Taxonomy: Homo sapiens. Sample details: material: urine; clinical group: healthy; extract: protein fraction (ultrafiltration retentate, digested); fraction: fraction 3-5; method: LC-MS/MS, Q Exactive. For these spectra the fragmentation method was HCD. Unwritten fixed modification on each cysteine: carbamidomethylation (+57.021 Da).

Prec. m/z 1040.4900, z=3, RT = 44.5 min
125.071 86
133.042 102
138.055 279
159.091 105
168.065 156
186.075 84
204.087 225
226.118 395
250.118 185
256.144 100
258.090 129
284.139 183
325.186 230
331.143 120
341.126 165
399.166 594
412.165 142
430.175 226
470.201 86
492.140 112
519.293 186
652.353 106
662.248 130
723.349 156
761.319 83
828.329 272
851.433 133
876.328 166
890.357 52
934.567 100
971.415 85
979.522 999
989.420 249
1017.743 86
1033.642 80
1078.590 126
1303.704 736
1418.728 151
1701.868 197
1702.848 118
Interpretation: VACSEDVDLPCTAPWDPQVPYTVSWVK
Certainty: 90%
Mods: only the fixed ones; Calculated monoisotopic mass: 3118.4416 Da; Precursor mass error: +2.1 ppm; Protein: CD83 antigen (CD83, Q01151); Position in protein: 25-51; Taxon: Homo sapiens; Order not fixed by the main ion series: V1-C3, S4-D6, P10-A13, P14-W15, P17-Q18, P20-V23, S24-K27
Peak identities: 133.042 is immonium C(cam); 159.091 is immonium W; 226.118 is PQ internal; 256.144 is PW-28 internal; 258.090 is PC internal; 284.139 is PW internal; 325.186 is PQV internal; 331.143 is b3; 399.166 is PWD internal; 430.175 is PCTA internal; 470.201 is APWD internal; 492.140 is CSED internal; 519.293 is y4; 652.353 is y11^2+; 662.248 is b6; 723.349 is PWDPQV internal; 761.319 is b7; 851.433 is y14^2+; 876.328 is b8; 971.415 is b9-18; 979.522 is y8; 989.420 is b9; 1078.590 is y9; 1303.704 is y11; 1418.728 is y12; 1701.868 is y14